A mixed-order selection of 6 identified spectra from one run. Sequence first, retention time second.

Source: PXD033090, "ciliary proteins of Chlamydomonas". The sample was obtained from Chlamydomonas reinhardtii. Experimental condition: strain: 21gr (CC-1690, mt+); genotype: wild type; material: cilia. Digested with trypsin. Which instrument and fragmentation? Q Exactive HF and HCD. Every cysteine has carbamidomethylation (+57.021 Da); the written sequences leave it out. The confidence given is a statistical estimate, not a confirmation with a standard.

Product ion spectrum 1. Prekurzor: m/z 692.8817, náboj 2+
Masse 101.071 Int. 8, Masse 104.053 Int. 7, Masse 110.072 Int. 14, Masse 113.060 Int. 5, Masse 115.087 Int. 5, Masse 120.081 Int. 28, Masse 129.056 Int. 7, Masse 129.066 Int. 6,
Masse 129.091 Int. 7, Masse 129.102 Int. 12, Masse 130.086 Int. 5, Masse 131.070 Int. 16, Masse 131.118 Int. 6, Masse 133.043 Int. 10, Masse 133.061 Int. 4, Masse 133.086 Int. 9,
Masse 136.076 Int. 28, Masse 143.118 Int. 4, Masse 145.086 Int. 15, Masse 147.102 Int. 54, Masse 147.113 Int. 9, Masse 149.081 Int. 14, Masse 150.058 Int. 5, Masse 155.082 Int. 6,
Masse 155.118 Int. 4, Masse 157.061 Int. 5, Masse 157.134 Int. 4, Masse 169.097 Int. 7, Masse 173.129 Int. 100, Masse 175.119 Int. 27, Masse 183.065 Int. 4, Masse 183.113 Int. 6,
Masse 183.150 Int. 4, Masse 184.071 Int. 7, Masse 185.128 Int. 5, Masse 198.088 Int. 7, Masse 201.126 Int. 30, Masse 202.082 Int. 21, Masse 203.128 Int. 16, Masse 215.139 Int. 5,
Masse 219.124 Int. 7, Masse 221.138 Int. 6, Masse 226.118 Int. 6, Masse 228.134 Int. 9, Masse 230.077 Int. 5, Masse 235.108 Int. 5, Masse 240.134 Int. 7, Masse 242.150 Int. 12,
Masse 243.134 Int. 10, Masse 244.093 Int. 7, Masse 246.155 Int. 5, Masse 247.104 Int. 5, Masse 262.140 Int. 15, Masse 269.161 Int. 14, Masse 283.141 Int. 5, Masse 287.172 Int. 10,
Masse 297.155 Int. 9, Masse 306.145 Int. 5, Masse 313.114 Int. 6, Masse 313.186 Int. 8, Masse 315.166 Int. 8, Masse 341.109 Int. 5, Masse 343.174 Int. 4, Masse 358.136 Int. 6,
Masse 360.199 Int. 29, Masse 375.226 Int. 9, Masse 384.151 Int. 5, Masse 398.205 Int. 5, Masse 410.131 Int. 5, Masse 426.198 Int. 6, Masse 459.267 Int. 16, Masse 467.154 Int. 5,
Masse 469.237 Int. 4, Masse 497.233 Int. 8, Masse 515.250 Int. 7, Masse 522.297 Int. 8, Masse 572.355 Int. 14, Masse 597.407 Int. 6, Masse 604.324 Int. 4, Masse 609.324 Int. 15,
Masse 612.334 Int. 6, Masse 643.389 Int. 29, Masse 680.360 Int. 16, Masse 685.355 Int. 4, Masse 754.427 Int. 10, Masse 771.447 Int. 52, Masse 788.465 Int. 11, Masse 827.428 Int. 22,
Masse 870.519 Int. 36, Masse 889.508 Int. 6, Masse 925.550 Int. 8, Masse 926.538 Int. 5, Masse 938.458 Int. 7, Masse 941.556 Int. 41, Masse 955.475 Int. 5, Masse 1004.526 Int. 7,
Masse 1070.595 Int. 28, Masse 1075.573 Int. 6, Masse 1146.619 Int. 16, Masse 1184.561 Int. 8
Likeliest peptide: GGSLEAVQALVGQR (secure, 99%)
Fragment annotation: 771.447 y7+, 941.556 y9+, 870.519 y8+, 360.199 y3+, 643.389 y6+, 1070.595 y10+, 175.119 y1+, 202.082 b3+, 459.267 y4+, 572.355 y5+, 287.172 a4+, 754.427 y7-NH3+, 297.155 b4-H2O+, 313.186 internal QAL, 315.166 b4+, 497.233 b6-H2O+, 101.071 Q immonium, 515.250 b6+, 184.071 b3-H2O+, 426.198 b5-H2O+, 343.174 y3-NH3+
tR = 107.8 min

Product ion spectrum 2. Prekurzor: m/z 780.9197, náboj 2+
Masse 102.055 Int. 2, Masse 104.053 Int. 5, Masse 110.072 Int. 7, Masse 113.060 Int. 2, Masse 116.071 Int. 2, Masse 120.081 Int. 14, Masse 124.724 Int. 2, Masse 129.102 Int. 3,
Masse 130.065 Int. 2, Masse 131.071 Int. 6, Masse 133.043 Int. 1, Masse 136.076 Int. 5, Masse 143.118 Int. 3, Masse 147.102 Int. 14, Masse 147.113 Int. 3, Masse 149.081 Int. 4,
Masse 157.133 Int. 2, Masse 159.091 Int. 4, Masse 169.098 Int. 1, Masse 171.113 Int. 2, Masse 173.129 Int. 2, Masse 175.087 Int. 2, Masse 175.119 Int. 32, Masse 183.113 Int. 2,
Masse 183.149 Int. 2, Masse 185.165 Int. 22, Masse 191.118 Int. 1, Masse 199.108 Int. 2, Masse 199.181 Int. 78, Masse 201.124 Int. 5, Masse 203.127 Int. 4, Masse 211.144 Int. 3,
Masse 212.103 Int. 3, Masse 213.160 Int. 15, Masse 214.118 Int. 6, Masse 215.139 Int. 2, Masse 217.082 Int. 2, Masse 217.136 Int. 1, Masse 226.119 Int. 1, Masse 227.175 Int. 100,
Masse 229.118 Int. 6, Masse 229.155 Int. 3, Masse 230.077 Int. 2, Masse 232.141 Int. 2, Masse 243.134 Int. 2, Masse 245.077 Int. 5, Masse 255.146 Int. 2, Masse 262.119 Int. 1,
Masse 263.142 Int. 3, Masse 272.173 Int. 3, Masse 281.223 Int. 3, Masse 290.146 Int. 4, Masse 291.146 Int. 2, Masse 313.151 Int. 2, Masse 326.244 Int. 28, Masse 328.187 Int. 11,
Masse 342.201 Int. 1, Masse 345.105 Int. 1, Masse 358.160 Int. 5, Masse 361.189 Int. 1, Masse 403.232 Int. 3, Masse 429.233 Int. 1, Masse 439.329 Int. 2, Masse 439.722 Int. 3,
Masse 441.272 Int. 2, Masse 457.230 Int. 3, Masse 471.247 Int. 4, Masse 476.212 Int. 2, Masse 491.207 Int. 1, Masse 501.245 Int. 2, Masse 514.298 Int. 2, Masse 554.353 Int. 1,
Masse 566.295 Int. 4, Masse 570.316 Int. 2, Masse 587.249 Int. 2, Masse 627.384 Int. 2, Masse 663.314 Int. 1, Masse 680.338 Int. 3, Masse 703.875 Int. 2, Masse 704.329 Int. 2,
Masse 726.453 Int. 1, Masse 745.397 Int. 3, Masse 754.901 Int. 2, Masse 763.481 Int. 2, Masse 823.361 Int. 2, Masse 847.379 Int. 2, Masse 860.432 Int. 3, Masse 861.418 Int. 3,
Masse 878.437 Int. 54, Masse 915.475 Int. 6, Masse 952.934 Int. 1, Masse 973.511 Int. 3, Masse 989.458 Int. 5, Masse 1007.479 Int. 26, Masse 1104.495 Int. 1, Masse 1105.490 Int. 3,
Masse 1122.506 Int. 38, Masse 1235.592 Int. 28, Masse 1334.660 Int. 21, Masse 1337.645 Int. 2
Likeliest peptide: DLVLLEEAAEFVGR (probable, 95%)
Fragment annotation: 878.437 y8+, 175.119 y1+, 326.244 internal LVL, 1007.479 y9+, 120.081 F immonium, 328.187 b3+, 229.118 b2+, 201.124 a2+, 439.722 y8++, 860.432 y8-H2O+, 861.418 y8-NH3+, 441.272 b4+, 102.055 E immonium, 232.141 y2+, 439.329 internal LVLL, 554.353 b5+
tR = 112.3 min

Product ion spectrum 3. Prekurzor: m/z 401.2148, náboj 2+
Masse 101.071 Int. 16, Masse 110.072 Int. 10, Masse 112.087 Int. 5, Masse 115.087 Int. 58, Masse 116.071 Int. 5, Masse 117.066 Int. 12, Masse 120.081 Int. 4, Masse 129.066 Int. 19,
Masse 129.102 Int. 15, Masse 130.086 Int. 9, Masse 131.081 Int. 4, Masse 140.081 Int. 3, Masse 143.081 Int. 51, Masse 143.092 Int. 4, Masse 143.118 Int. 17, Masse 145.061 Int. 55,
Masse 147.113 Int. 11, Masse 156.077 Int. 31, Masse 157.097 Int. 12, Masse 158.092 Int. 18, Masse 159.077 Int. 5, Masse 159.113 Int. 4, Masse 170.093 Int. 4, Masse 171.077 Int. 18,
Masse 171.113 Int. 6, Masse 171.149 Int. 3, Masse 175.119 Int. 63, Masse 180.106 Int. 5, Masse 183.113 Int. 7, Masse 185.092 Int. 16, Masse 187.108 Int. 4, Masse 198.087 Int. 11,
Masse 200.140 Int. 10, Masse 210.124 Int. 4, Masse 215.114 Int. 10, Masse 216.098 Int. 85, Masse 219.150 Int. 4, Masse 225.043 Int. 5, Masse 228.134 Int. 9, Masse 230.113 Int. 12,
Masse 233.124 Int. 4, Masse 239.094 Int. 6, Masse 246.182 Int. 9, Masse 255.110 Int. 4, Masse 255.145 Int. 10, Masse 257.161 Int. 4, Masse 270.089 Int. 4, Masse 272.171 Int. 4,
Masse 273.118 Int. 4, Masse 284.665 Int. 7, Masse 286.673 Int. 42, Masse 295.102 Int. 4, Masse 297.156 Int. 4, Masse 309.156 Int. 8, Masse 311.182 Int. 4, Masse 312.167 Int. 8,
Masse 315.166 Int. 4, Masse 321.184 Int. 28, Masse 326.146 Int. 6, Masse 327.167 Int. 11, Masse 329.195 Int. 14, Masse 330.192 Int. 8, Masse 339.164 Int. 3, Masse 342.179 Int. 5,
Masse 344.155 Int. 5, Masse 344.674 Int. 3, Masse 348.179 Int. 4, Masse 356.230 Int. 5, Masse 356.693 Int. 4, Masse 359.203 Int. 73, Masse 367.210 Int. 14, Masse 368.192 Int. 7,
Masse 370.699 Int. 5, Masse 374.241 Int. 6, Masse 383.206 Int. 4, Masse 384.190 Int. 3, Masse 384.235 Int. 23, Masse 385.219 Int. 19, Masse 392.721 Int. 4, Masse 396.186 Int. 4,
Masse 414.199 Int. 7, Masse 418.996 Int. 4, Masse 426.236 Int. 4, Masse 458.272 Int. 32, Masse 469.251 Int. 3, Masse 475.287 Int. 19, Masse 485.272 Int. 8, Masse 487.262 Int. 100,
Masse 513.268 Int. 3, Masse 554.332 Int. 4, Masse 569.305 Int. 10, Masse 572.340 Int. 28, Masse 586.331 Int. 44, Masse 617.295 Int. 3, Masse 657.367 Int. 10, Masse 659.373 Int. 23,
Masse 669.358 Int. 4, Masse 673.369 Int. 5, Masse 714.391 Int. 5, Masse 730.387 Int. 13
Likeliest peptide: SGAVSAGPR (secure, 99%)
Fragment annotation: 487.262 y5+, 216.098 b3+, 175.119 y1+, 145.061 b2+, 586.331 y6+, 158.092 y1-NH3+, 329.195 y3+, 117.066 a2+, 198.087 b3-H2O+, 255.145 y2-NH3+, 657.367 y7+, 569.305 y6-NH3+, 228.134 internal GAV, 312.167 y3-NH3+, 284.665 y6-H2O++, 714.391 y8+, 112.087 R-NH3 immonium, 383.206 y4-NH3+, 297.156 b4-H2O+, 315.166 b4+, 311.182 y3-H2O+, 272.171 y2+, 384.190 b5-H2O+, 469.251 y5-H2O+
tR = 4.7 min

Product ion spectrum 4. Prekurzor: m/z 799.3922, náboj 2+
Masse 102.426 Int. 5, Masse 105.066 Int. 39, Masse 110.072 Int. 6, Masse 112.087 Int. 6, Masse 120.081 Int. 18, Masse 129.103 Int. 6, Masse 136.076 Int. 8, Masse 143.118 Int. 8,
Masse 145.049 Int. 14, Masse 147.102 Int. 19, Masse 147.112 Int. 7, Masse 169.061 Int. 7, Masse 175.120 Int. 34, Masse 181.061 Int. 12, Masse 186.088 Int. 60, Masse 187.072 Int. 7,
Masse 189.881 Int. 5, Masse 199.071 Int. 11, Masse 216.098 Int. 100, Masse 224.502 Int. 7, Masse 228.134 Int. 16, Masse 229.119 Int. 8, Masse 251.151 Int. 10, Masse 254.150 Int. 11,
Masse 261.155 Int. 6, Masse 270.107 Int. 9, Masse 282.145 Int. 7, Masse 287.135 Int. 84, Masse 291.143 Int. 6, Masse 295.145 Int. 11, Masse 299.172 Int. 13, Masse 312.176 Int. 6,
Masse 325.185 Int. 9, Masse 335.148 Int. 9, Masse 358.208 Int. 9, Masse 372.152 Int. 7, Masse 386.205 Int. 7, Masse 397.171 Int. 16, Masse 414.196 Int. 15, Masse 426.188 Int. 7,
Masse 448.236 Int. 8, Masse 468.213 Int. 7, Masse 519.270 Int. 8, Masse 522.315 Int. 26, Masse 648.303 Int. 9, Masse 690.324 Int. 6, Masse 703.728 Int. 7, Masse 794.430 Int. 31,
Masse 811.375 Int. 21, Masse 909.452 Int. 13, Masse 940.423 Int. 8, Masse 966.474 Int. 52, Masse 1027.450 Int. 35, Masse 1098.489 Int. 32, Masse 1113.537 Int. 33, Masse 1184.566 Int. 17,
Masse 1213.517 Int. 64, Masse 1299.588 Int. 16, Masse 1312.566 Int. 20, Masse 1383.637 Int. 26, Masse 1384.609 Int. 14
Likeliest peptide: ANLDAFGDGGSAPLHR (secure, 99%)
Fragment annotation: 186.088 b2+, 966.474 y10+, 175.120 y1+, 1113.537 y11+, 794.430 y8+, 522.315 y4+, 120.081 F immonium, 1184.566 y12+, 1299.588 y13+, 397.171 b4-NH3+, 414.196 b4+, 909.452 y9+, 299.172 b3+, 468.213 b5-NH3+, 282.145 b3-NH3+, 169.061 b2-NH3+, 312.176 y2+, 110.072 H immonium, 112.087 R-NH3 immonium
Probably co-isolated: SQAVDASEYEALCR [z=2] - 216.098 b2+, 287.135 b3+, 335.148 y2+, 386.205 b4+, 448.236 y3+, 519.270 y4+, 811.375 y6+, 940.423 y7+, 1027.450 y8+, 1098.489 y9+, 1213.517 y10+
tR = 66.1 min

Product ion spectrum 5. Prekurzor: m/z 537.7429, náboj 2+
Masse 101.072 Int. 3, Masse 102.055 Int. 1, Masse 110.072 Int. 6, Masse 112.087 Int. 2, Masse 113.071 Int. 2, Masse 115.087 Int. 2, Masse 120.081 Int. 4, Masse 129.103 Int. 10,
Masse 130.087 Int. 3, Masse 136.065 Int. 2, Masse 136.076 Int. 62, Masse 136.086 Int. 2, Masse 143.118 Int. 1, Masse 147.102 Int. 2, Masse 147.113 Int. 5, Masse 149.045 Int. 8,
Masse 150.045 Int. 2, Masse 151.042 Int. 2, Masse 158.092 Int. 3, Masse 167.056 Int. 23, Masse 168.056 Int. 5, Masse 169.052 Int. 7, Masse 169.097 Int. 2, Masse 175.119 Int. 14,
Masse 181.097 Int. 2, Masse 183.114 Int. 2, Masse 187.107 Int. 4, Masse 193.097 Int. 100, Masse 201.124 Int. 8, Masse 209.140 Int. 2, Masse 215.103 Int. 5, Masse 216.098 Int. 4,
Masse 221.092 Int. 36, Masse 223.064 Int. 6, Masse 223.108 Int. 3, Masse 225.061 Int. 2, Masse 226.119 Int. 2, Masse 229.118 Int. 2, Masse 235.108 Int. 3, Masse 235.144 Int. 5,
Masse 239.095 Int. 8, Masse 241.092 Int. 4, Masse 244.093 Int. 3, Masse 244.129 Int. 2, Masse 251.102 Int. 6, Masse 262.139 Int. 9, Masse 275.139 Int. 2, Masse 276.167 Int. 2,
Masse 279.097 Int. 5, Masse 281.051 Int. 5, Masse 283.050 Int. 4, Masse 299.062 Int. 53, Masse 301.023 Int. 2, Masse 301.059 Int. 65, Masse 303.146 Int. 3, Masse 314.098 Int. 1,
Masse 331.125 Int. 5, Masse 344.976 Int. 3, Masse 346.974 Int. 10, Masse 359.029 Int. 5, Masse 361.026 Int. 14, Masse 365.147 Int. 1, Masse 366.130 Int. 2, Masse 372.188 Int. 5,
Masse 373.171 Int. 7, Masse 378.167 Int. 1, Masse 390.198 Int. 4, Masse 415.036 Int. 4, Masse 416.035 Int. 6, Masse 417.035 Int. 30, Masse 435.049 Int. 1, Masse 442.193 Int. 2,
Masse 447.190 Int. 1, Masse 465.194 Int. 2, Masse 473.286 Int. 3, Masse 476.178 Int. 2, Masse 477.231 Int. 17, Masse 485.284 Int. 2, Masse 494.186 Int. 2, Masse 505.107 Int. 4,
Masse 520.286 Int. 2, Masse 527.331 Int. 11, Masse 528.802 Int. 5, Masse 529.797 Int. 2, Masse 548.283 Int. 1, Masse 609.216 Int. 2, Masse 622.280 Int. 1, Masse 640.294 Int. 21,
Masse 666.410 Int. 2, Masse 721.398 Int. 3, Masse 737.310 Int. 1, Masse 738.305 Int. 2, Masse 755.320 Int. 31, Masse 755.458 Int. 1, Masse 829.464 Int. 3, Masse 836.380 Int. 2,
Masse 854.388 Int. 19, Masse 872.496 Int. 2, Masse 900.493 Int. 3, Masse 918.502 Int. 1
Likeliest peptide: GYVDYSQDK (secure, 99%)
Fragment annotation: 193.097 a2+, 136.076 Y immonium, 221.092 b2+, 755.320 y6+, 640.294 y5+, 854.388 y7+, 477.231 y4+, 129.103 y1-H2O+, 262.139 y2+, 373.171 y3-NH3+, 251.102 internal YS, 147.113 y1+, 215.103 internal VD, 372.188 y3-H2O+, 331.125 internal SQD, 279.097 internal DY, 187.107 internal VD-CO, 216.098 internal SQ, 390.198 y3+, 101.072 Q immonium, 223.108 internal YS-CO, 244.093 internal QD, 130.087 y1-NH3+, 494.186 internal DYSQ, 244.129 y2-H2O+, 366.130 internal DYS, 836.380 y7-H2O+, 737.310 y6-H2O+, 378.167 y6++, 622.280 y5-H2O+
tR = 12.6 min

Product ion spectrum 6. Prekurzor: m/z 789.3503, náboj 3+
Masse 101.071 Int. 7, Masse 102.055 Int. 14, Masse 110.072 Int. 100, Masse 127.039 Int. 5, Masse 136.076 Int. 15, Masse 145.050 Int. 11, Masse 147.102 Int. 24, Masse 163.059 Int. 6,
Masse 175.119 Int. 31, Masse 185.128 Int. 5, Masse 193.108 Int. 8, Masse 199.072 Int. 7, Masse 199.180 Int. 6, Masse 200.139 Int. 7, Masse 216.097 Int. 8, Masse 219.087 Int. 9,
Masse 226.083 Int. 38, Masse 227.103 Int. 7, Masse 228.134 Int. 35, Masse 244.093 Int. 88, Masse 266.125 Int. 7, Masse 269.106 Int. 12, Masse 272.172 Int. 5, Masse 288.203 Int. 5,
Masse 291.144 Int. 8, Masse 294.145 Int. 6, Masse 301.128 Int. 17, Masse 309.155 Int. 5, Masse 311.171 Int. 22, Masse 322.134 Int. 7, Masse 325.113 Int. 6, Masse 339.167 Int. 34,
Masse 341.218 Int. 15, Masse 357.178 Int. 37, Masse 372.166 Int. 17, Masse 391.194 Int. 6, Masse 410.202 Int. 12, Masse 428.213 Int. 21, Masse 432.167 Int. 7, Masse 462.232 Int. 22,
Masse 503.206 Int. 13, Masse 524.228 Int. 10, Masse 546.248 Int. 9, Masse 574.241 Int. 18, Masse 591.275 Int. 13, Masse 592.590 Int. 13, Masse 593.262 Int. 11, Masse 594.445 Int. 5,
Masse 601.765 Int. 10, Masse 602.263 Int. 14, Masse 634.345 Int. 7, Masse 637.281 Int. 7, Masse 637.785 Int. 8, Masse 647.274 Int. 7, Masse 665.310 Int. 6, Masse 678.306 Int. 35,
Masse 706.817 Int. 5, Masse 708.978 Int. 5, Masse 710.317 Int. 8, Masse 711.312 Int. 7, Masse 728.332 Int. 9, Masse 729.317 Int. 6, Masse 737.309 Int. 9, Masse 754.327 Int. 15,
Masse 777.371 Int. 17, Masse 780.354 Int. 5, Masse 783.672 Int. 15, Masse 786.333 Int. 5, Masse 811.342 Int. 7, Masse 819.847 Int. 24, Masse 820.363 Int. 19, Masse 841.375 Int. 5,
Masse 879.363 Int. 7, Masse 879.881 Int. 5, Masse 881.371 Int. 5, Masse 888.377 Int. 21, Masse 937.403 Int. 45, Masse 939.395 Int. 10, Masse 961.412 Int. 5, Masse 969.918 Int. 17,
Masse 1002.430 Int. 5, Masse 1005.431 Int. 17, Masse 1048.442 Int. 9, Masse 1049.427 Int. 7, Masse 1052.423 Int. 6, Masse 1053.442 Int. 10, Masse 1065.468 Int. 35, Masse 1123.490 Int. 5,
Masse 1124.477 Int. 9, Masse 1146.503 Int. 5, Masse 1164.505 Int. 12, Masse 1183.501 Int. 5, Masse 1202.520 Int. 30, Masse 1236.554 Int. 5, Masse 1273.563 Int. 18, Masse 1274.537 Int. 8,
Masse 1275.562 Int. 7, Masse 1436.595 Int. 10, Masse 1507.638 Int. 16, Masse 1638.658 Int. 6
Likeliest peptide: ENIAYHMAYAHQCVSEASER (secure, 99%)
Fragment annotation: 110.072 H immonium, 244.093 b2+, 937.403 y8+, 226.083 b2-H2O+, 357.178 b3+, 228.134 internal NI, 678.306 y6+, 1065.468 y9+, 339.167 b3-H2O+, 175.119 y1+, 1202.520 y10+, 819.847 y14++, 462.232 y4+, 428.213 b4+, 888.377 b15++, 574.241 b5-NH3+, 1273.563 y11+, 301.128 internal YH, 969.918 y16++, 1005.431 y17++, 777.371 y7+, 372.166 internal AYH, 1507.638 y13+, 136.076 Y immonium, 754.327 y13++, 783.672 parent-NH3+++, 102.055 a1+, 602.263 y10++ isotope, 591.275 b5+, 503.206 internal AYHM, 410.202 b4-H2O+, 1164.505 b10+, 269.106 internal HM, 593.262 y10-NH3++, 1436.595 y12+, 524.228 y9-H2O++, 601.765 y10++, 1053.442 y18-NH3++, 728.332 b6+, 1048.442 y9-NH3+, 637.785 y11++ isotope, 216.097 a2+, 710.317 b6-H2O+, 432.167 internal YHM, 101.071 Q immonium, 879.363 b15-H2O++, 200.139 internal NI-CO, 266.125 internal HQ, 811.342 y14-NH3++, 711.312 b6-NH3+, 637.281 y11++, 391.194 y3+, 961.412 y16-NH3++, 706.817 b12-NH3++, 1146.503 b10-H2O+, 786.333 b13-H2O++, 879.881 b15-NH3++, 841.375 b7-H2O+, 185.128 internal IA
tR = 62.2 min